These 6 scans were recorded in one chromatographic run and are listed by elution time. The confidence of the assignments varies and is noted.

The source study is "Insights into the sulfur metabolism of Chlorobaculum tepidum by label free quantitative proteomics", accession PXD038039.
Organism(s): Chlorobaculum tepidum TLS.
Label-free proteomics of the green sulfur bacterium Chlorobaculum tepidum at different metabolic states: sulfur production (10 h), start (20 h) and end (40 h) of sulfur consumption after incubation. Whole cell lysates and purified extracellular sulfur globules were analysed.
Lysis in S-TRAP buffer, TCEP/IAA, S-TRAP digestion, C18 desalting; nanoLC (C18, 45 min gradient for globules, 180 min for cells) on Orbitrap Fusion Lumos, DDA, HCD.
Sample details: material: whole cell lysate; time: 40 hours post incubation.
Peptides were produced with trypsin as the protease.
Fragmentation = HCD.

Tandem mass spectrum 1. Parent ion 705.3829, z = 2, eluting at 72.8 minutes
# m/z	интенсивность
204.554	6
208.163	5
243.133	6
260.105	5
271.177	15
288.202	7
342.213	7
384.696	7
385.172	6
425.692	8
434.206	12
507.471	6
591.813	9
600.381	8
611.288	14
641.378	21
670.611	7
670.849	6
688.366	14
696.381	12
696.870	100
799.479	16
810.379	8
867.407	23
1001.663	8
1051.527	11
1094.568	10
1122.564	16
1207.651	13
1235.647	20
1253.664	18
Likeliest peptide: RGGPNEAQGLAAIR (prob. 0.99)
PTMs: none
Interpreted peaks:
y2-NH3	271.177
y2	288.202
y3-NH3	342.213
b9-NH3++	425.692
b9++	434.206
y6	600.381
b6	611.288
precursor-H2O++	696.381
precursor-NH3++	696.870
y8	799.479
b8	810.379
b9	867.407
b11	1051.527
a12	1094.568
b12	1122.564
a13	1207.651
b13	1235.647
y13	1253.664

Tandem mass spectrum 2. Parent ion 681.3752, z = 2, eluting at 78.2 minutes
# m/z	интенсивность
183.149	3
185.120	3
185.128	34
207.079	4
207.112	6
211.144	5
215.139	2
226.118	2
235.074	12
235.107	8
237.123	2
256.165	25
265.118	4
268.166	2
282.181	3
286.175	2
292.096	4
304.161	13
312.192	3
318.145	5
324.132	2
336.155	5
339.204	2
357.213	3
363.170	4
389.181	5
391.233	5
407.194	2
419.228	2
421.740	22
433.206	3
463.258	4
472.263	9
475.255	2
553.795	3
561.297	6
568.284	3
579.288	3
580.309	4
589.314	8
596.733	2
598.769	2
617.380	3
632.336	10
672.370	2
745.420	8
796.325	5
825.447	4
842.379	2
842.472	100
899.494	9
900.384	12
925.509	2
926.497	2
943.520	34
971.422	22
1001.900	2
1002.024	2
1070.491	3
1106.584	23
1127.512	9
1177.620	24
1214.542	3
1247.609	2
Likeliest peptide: ALAYTPLAKEER (prob. 0.99)
PTMs: none
Interpreted peaks:
PL-CO internal	183.149
b2	185.128
AY-CO internal	207.112
PL internal	211.144
AY internal	235.107
YT-CO internal	237.123
b3	256.165
YT internal	265.118
PLA internal	282.181
y2	304.161
TPL internal	312.192
AYT-H2O internal	318.145
AYT internal	336.155
a4	391.233
b4	419.228
y7++	421.740
y3	433.206
y8-H2O++	463.258
y8++	472.263
YTPL internal	475.255
y9++	553.795
y4	561.297
y10-H2O++	580.309
y10++	589.314
y5	632.336
precursor-H2O++	672.370
y6	745.420
y7-NH3	825.447
y7	842.472
y8-H2O	925.509
y8-NH3	926.497
y8	943.520
y9	1106.584
y10	1177.620

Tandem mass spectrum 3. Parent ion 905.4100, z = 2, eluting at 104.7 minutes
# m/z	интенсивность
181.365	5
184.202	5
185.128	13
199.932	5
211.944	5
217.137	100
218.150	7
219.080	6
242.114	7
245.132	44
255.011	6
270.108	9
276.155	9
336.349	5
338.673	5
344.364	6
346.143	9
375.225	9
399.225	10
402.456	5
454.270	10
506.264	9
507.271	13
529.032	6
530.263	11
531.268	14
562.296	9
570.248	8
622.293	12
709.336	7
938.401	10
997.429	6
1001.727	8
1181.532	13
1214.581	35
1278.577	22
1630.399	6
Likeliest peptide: MIATDPGSVNDM[+15.9949]ASWAK (prob. 0.90)
PTMs: oxidation on M12
Interpreted peaks:
IA internal	185.128
a2	217.137
y2	218.150
M[+15.9949]A internal	219.080
PGS internal	242.114
b2	245.132
DPG internal	270.108
y5	562.296
PGSVND internal	570.248
y6	709.336
y8	938.401
y11	1181.532
y12-CH4SO	1214.581
y12	1278.577

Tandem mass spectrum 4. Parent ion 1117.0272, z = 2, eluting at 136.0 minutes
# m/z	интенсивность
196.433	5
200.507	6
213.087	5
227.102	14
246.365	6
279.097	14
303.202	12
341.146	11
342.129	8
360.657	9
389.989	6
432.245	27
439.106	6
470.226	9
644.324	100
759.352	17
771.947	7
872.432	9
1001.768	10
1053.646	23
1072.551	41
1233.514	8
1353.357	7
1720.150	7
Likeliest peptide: YDLDPENNTVSLLDPDEGVK (prob. 0.90)
PTMs: none
Interpreted peaks:
DP internal	213.087
PE internal	227.102
b2	279.097
y3	303.202
PEN internal	341.146
DPE internal	342.129
y4	432.245
y6	644.324
y7	759.352
y8	872.432
y10	1072.551

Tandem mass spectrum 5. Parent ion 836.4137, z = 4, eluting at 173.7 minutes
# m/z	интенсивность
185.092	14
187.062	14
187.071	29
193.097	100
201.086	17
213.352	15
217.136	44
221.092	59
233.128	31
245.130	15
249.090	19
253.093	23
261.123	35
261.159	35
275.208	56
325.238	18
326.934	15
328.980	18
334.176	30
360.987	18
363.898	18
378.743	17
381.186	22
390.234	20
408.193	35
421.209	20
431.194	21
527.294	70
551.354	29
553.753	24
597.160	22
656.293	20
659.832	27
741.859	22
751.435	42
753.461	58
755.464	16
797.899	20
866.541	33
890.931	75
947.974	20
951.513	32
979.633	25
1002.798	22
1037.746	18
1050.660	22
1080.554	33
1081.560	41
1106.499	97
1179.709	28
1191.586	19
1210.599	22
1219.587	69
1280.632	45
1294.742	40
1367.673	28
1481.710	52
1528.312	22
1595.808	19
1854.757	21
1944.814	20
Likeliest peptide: LFAKDDETEGLVMIGEIGGSAEEEAAEYIKK (prob. 0.90)
PTMs: none
Interpreted peaks:
b2	261.159
y2	275.208
MIGE internal	431.194
y4	551.354
b10++	553.753
b12++	659.832
y6	751.435
y15++	797.899
y17++	890.931
y8	951.513
y9	1080.554
y9 isotope	1081.560
b10	1106.499
y10-H2O	1191.586
b11	1219.587
y11	1280.632
y12	1367.673
y14	1481.710
Probable co-eluting peptide: GYLSPYFVTNSETM[+15.9949]EAELDEALILIHDKK (4+, m/z 836.42): b2 221.092, b3 334.176, y3 390.234, b4 421.209, y4 527.294, y6 753.461, y7 866.541, y8 979.633, y9 1050.660, y10 1179.709, y11 1294.742

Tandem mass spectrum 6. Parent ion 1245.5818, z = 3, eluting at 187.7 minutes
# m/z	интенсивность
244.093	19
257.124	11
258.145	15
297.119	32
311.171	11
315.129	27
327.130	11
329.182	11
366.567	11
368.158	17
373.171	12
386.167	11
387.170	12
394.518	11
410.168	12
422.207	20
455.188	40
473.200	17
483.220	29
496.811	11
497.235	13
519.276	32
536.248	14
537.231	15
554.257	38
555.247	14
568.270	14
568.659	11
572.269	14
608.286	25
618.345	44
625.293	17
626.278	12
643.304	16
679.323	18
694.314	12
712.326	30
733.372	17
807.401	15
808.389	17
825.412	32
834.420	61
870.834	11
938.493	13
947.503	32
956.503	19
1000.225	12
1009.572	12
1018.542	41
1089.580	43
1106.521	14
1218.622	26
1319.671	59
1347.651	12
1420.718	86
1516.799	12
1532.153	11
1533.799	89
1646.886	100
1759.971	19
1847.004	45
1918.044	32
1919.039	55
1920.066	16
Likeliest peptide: AGSIIGDIFFDFDSSALSSEAQEQLNQNAAWM[+15.9949]QK (prob. 0.60); or something unlisted (prob. 0.40)
Interpreted peaks:
y2-NH3	258.145
b4-H2O	311.171
b4	329.182
y3	422.207
y4	608.286
y5	679.323
y11	1347.651